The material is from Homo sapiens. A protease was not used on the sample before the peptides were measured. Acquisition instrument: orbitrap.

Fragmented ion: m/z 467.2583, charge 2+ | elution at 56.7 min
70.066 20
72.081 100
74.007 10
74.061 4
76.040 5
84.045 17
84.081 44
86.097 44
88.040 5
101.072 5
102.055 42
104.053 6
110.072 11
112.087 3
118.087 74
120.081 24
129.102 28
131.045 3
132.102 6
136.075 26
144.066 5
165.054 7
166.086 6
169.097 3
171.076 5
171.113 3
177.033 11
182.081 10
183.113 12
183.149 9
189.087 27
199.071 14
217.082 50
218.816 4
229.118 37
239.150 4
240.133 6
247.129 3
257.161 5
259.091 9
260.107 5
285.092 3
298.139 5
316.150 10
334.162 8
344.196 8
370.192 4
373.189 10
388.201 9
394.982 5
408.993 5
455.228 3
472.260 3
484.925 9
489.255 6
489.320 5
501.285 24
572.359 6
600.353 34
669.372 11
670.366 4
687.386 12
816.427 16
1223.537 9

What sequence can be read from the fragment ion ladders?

Precursor m/z 467.2583 at 2+ works out to 932.502 Da neutral mass.

The y series goes from the C-terminus, and its starting value is water plus a proton (19.018):
y1 118.087: +99.069 = V
y2 247.129: +129.042 = E
y3 334.162: +87.033 = S
From the end of the y ladder to the whole peptide (MH+): 599.35 = residues left unassigned

b ladder, starting at 1.007 for a proton, read from the N-terminus:
b2 257.161: +256.154 = a gap that may be K + Q (this step gives no order)
b3 388.201: +131.040 = M
b4 501.285: +113.084 = L/I
b5 600.353: +99.068 = V
b6 687.386: +87.033 = S
b7 816.427: +129.041 = E
From the final b ion to the full peptide (MH+, water subtracted): 99.07 = V

The steps fix [256.154 Da]MLVSEV, where a mass stands for residues that they leave open. Any L could be I.

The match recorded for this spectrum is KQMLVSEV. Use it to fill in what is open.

256.154 = KQ (calculated 256.154)
Calculated mass 932.500 Da; observed 932.502 Da.

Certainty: 0.99
Assignments: {"72.081": "immonium V", "84.045": "immonium E-18", "84.081": "immonium K-17", "86.097": "immonium L/I", "101.072": "immonium Q", "102.055": "immonium E", "104.053": "immonium M", "118.087": "y1", "189.087": "int. SE-28", "199.071": "int. SE-18", "217.082": "int. SE", "229.118": "y2-18", "239.150": "b2-18", "240.133": "b2-17", "247.129": "y2", "257.161": "b2", "260.107": "int. QM", "316.150": "y3-18", "334.162": "y3", "344.196": "b6^2+", "370.192": "b3-18", "373.189": "int. QML", "388.201": "b3", "472.260": "int. QMLV", "501.285": "b4", "572.359": "a5", "600.353": "b5", "669.372": "b6-18", "687.386": "b6", "816.427": "b7"}